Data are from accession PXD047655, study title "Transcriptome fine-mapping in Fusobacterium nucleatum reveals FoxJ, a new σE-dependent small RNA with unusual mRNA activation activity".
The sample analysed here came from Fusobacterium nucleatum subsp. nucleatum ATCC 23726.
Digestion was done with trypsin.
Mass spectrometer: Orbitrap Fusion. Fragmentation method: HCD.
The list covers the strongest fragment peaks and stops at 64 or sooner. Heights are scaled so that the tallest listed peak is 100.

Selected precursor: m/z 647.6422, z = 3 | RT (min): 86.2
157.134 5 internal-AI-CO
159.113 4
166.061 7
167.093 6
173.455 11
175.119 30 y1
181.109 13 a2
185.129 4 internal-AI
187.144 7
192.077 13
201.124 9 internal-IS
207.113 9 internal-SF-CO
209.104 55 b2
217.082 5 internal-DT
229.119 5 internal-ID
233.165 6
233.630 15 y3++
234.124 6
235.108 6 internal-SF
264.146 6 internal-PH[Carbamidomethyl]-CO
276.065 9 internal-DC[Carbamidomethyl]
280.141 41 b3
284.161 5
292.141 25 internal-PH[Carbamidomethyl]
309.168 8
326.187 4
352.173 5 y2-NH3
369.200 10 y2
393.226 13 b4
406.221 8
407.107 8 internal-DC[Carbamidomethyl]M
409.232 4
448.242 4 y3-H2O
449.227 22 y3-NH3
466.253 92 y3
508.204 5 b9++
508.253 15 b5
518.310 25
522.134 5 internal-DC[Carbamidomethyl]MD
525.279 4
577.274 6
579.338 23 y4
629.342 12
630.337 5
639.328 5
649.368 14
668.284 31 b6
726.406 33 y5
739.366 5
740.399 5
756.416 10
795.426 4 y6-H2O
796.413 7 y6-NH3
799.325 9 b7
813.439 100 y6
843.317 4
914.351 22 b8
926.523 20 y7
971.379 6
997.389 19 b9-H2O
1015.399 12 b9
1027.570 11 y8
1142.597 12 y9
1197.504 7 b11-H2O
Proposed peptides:
1. AHAIDC[Carbamidomethyl]MDTISFLPH[Carbamidomethyl]R	0.90
Modifications: carbamidomethylation on C6 and carbamidomethylation on H15 | Monoisotopic mass: 1939.9033 Da | Mass error: +0.8 ppm | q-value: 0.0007